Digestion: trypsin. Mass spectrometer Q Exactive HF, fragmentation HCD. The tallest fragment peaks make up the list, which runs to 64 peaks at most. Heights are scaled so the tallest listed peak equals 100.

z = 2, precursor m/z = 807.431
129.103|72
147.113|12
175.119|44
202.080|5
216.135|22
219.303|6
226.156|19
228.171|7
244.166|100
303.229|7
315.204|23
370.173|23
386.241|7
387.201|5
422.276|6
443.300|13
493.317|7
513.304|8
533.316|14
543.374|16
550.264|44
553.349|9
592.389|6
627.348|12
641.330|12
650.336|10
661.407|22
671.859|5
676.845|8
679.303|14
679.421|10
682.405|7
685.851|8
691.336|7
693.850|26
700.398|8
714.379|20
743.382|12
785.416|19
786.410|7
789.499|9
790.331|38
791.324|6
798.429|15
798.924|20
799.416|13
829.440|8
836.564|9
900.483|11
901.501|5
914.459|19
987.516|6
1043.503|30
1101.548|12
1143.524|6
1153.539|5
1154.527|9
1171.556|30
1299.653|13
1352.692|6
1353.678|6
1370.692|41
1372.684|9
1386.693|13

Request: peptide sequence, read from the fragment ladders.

The precursor m/z of 807.431 at charge 2+ translates to a neutral mass of 1612.847 Da.

y series | from C-terminus | start H2O + H+ (19.018):
y1 147.113: +128.095 = K
y2 244.166: +97.053 = P
y ion 513.304: +269.138 = a stretch of undetermined residues
y ion 627.348: +114.044 = a gap consistent with N, or G + G
y ion 714.379: +87.031 = S
y ion 785.416: +71.037 = A
y ion 914.459: +129.043 = E
y ion 1043.503: +129.044 = E
y ion 1171.556: +128.053 = Q
y ion 1386.693: +215.137 = possibly K + S
Remaining mass between the last y ion and MH+: 227.16 = possibly K + V

Take a proton (1.007) as the start and read the b series from the N-terminus:
b2 228.171: +227.164 = possibly K + V
b3 315.204: +87.033 = S
b4 443.300: +128.096 = K
b6 700.398: +257.098 = possibly A + W, or E + Q
b7 829.440: +129.042 = E
b8 900.483: +71.043 = A
b9 987.516: +87.033 = S
b ion 1101.548: +114.032 = a gap consistent with N, or G + G
b ion 1299.653: +198.105 = possibly P + T
b ion 1370.692: +71.039 = A
Difference between MH+ less water and the last b ion: 225.15 = possibly K + P

What the steps support is (227.164 Da)SKQEEAS(114.032 Da)(198.105 Da)APK; they leave the rest open.

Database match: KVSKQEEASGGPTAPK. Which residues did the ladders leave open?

Gap 227.164 -> KV (227.163)
Gap 114.032 -> GG (114.043)
Gap 198.105 -> PT (198.100)
The whole peptide comes to 1612.842 Da, against 1612.847 measured.

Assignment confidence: confident
Identified fragments: {"244.166": "y2", "129.103": "y1-H2O", "1370.692": "b14", "1171.556": "y12", "1043.503": "y11", "693.850": "y14++", "315.204": "b3", "216.135": "internal SK", "798.924": "prec-NH3++", "714.379": "y8", "785.416": "y9", "226.156": "y2-H2O", "914.459": "y10", "798.429": "prec-H2O++", "443.300": "b4", "1386.693": "y14", "1299.653": "b13", "147.113": "y1", "1101.548": "b11", "743.382": "y15++", "641.330": "b13-H2O++", "627.348": "y7", "900.483": "b8", "650.336": "b13++", "1154.527": "y12-NH3", "553.349": "b5-H2O", "676.845": "b14-H2O++", "700.398": "b6", "513.304": "y5", "685.851": "b14++", "829.440": "b7", "228.171": "b2", "1353.678": "b14-NH3", "1352.692": "b14-H2O", "987.516": "b9", "1153.539": "y12-H2O"}